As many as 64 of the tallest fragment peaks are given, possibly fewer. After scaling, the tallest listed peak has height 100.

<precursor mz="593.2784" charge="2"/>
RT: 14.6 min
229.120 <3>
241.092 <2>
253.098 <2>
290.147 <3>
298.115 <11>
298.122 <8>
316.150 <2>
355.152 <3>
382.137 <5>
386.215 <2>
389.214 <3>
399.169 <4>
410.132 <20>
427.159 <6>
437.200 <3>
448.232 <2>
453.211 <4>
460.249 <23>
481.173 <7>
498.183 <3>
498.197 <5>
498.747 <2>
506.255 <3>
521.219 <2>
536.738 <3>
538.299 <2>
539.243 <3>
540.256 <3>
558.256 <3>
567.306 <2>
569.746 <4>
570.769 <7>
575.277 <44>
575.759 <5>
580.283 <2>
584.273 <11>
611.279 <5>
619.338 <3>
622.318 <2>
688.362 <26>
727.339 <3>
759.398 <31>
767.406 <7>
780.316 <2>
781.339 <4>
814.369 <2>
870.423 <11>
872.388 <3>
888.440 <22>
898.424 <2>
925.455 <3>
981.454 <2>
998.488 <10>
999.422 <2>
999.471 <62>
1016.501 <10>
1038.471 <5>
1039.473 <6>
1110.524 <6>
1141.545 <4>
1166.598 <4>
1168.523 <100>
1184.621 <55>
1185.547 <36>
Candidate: WQ[-17.0265]EALDAVDR (prob. 0.55)
Neutral mass: 1184.542 Da
Annotated peaks: 290.147 is y2, 389.214 is y3, 399.169 is a3, 410.132 is b3-NH3, 427.159 is b3, 460.249 is y4, 481.173 is b4-NH3, 498.197 is b4, 558.256 is y5-NH3, 575.277 is y5, 584.273 is p-H2O++, 611.279 is b5, 688.362 is y6, 759.398 is y7, 780.316 is b7-NH3, 870.423 is y8-H2O, 888.440 is y8, 981.454 is y9-H2O, 999.471 is y9, 1185.547 is p

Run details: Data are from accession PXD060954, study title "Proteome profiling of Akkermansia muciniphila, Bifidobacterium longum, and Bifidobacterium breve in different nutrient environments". Organism of origin: Akkermansia muciniphila ATCC BAA-835. Conditions of this sample: strain: ATCC BAA-835; treatment: monoculture; medium: BHI base medium; material: cell pellet; time: 24 h. Peptides were produced with trypsin as the protease. Acquired on timsTOF Pro.